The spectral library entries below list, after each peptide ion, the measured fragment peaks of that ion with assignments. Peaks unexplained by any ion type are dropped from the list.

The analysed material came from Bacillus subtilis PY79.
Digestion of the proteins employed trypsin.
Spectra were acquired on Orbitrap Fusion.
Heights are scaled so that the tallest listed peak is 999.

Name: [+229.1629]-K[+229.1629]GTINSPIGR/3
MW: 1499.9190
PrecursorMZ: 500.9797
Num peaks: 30
158.093 28 y1-NH3
175.119 91 y1
215.114 13 y2-NH3
230.171 135 intact tag
232.141 11 y2
425.253 15 y4-NH3
442.279 32 y4
529.311 25 y5
559.434 33 a1
587.430 22 b1
626.328 12 y6-NH3
644.450 14 b2
717.503 30 a3
745.500 81 b3
756.444 55 y7
830.590 61 a4
857.490 11 y8
858.584 70 b4
914.509 64 y9
944.632 27 a5
972.628 193 b5
1031.668 97 a6
1041.654 100 b6-H2O
1059.659 282 b6
1128.718 11 a7
1138.701 17 b7-H2O
1156.714 13 b7
1241.800 19 a8
1269.798 36 b8
1500.931 999 parent
Estimated probability: 99%

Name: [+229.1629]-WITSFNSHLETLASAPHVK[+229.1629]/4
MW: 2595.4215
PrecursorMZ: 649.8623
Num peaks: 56
110.072 531 imm H
120.081 145 imm F
187.145 26 internal IT-CO
197.104 36 internal SH-CO
207.125 79 internal PH-CO
209.141 37 internal HV-CO
215.140 54 internal IT
223.156 36 internal HL-CO
225.099 46 internal SH
230.171 277 intact tag
235.120 247 internal PH
237.136 27 internal HV
243.135 38 internal LE
251.151 23 internal HL
326.173 64 internal LET-H2O
334.189 22 internal PHV
339.142 23 internal NSH
344.183 60 internal LET
376.277 688 y1
388.256 44 a1
416.251 140 b1
434.267 39 y6 2+
475.346 920 y2
529.335 162 b2
612.405 779 y3
630.383 134 b3
689.416 32 a4
699.405 181 b4-H2O
709.458 999 y4
717.416 252 b4
780.499 43 y5
829.947 48 b12 2+
836.488 76 a5
846.473 63 b5-H2O
864.485 147 b5
867.527 149 y6
938.563 98 y7
950.534 23 a6
978.528 345 b6
1037.561 92 a7
1047.548 169 b7-H2O
1051.649 30 y8
1065.559 588 b7
1152.697 25 y9
1174.624 331 a8
1184.609 203 b8-H2O
1202.619 433 b8
1281.733 23 y10
1287.714 52 a9
1315.705 297 b9
1427.730 78 b10-NH3
1444.747 633 b10
1527.784 823 b11-H2O
1545.793 411 b11
1640.868 197 b12-H2O
1798.940 216 b14-H2O
Estimated probability: 99%

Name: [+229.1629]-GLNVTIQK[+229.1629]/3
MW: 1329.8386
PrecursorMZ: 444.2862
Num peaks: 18
101.071 13 imm Q
230.171 279 intact tag
259.197 14 a1
287.192 151 b1
372.282 99 a2
376.277 350 y1
400.277 243 b2
486.325 155 a3
487.310 210 y2-NH3
504.336 488 y2
514.320 999 b3
585.394 220 a4
613.389 292 b4
617.420 199 y3
686.442 36 a5
696.427 237 b5-H2O
714.438 133 b5
718.469 55 y4
Estimated probability: 99%

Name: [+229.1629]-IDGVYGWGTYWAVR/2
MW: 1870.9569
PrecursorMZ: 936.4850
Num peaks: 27
136.075 236 imm Y
159.092 286 imm W
175.119 146 y1
230.171 999 intact tag
301.129 31 internal GWG
315.260 147 a1
328.199 27 y3-NH3
343.255 118 b1
421.187 29 internal YWA
458.282 254 b2
514.277 26 y4-NH3
515.303 139 b3
586.379 90 a4
614.374 138 b4
759.429 32 b5-H2O
777.438 71 b5
834.459 119 b6
1020.541 32 b7
1038.513 26 y8
1077.564 63 b8
1095.544 68 y9
1160.596 47 b9-H2O
1178.610 50 b9
1258.602 85 y10
1341.662 48 b10
1414.695 296 y12
1529.722 90 y13
Estimated probability: 99%

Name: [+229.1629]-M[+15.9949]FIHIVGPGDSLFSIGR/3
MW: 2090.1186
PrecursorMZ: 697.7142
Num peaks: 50
110.071 675 imm H
120.081 32 imm F
155.082 24 internal GP
158.093 25 y1-NH3
173.129 13 internal SL-CO
175.119 59 y1
201.124 19 internal SL
212.104 13 internal GPG
215.114 20 y2-NH3
223.156 34 internal IH-CO
230.171 26 intact tag
232.141 35 y2
251.151 14 internal IH
270.109 89 internal PGD
327.131 56 internal GPGD
328.200 16 y3-NH3
330.182 15 internal SLF-H2O
345.226 25 y3
348.192 15 internal SLF
357.141 32 internal PGDS
377.207 104 b1
432.258 68 y4
460.277 171 b2-CH4SO
470.226 11 internal PGDSL
496.281 40 a2
524.276 394 b2
573.362 551 b3-CH4SO
579.327 111 y5
609.365 330 a3
637.361 837 b3
692.411 63 y6
710.421 529 b4-CH4SO
746.425 644 a4
761.434 15 y7-H2O
774.420 999 b4
779.444 539 y7
823.506 67 b5-CH4SO
859.508 45 a5
887.501 51 b5
894.471 77 y8
922.575 13 b6-CH4SO
933.483 21 y9-H2O
951.493 192 y9
1031.519 23 y10-NH3
1048.546 326 y10
1087.561 27 y11-H2O
1105.567 661 y11
1186.622 27 y12-H2O
1204.636 431 y12
1317.719 47 y13
Estimated probability: 99%